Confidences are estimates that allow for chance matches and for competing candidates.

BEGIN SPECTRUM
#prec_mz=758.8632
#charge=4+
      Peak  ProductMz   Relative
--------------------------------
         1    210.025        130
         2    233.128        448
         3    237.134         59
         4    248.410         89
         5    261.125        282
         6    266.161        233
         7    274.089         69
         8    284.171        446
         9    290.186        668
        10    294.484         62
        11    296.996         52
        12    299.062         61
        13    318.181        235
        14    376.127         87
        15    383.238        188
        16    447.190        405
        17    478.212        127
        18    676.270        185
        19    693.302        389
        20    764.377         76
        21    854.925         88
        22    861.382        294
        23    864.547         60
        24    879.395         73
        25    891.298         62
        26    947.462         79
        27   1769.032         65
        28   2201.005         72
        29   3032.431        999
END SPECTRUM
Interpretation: [+57.0215]-FLC[+57.0215]TGGVSPYADPNTC[+57.0215]RGDSGGPLIVHK (0.40)
Precursor neutral mass: 3031.424 Da
Matched peaks: 233.128: internal PY-CO; 237.134: internal VH; 261.125: internal PY; 266.161: y2-H2O; 284.171: y2; 290.186: a2; 318.181: b2; 376.127: internal NTC[+57.0215]; 383.238: y3; 447.190: internal PYAD; 478.212: b3; 693.302: b6; 879.395: b8; 947.462: y18²⁺; 3032.431: precursor

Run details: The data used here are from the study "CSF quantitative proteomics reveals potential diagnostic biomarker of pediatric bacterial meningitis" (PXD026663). The sample is from Homo sapiens. CSF 50 ul, RapigestSF denaturation, DTT reduction, IAM alkylation, overnight trypsin digestion, desalting; nanoLC (EASY-nLC 1000) Q Exactive Plus, 120 min gradient, DDA HCD. Conditions of this sample: material: cerebrospinal fluid. Digested with trypsin. Peaks come from MaxQuant's processed lists, in which most multiply charged fragments are given as 1+.